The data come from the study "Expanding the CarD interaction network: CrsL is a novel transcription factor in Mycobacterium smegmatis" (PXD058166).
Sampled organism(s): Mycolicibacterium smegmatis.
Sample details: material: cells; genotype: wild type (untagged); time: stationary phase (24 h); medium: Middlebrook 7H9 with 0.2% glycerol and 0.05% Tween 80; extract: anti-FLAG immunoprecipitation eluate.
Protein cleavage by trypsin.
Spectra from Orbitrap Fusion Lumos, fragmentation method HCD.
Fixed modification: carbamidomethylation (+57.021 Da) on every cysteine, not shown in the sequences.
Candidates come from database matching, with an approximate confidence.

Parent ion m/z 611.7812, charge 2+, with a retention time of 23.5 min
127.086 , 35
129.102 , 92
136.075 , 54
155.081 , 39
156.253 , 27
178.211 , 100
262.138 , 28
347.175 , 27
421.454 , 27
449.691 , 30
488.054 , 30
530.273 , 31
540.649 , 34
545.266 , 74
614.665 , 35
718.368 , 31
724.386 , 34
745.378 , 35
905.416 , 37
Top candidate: GPYCSLPDSAR
Match confidence: fairly high
Modifications: only the fixed ones
Mass error: +2.5 ppm
Matched intensity: 34%
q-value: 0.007
Protein match: Sec-independent protein translocase protein TatC (tatC, I7GCD3)
Organism: Mycolicibacterium smegmatis
Measured neutral mass: 1221.548 Da
Annotation:
- a(2), 127.09
- immonium Y, 136.08
- b(2), 155.08
- y(5), 545.27
- y(7), 745.38
- y(8), 905.42